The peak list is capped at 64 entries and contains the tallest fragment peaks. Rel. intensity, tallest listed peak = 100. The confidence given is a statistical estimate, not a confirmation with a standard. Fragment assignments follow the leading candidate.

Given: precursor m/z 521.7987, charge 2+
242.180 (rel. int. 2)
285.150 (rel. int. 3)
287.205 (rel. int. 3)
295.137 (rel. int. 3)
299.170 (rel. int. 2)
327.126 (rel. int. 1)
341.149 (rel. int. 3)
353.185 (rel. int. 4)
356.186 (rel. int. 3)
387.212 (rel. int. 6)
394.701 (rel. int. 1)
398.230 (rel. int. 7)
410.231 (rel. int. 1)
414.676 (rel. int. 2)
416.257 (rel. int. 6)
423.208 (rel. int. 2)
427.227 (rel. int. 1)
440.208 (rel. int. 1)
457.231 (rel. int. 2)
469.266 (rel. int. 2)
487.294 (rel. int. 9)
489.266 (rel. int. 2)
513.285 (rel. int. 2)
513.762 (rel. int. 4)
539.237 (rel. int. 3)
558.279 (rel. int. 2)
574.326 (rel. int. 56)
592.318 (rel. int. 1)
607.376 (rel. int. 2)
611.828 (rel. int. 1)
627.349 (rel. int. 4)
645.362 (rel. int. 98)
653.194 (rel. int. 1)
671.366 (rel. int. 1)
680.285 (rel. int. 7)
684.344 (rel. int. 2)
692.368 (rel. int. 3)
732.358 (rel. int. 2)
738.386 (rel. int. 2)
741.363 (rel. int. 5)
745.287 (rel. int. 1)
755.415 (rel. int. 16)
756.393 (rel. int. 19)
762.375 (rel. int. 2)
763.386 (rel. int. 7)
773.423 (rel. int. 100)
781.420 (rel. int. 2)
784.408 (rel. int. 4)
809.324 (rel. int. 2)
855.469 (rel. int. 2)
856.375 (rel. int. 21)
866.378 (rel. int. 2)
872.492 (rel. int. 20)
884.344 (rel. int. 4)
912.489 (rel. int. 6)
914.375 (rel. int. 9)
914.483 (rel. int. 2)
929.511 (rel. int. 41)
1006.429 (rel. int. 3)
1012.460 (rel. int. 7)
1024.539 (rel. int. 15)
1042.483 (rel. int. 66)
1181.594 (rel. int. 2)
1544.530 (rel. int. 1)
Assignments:
  416.257 y3 +LQR
  487.294 y4 +A
  574.326 y5 +S
  645.362 y6 +A
  773.423 y7 +Q
  387.212 y7++
  872.492 y8 +V
  929.511 y9 +G
  398.230 b4
  469.266 b5 +A
  627.349 b7 +SA
  755.415 y7-H2O
  756.393 y7-NH3
  855.469 y8-NH3
  912.489 y9-NH3
  242.180 a3
  513.285 prec-NH3++
  299.170 VQA internal
Rank 1: LGVQASALQR
Confidence in the match: 0.99
Could also be: none found
PTMs: none; Bond coverage: 7 of 9; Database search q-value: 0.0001; Source protein: Tubulin-specific chaperone A (PDIGIT_LOCUS8440, A0A9W4XNW0); Position in protein: 7-16; Organism: Periconia digitata; Observed mass: 1041.583 Da

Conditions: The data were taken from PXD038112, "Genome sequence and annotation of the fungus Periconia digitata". This sample is of Periconia digitata origin. The sample: strain: Y3 (CNCM I-4278); material: mycelium. Protein cleavage by trypsin. Measured on timsTOF Pro.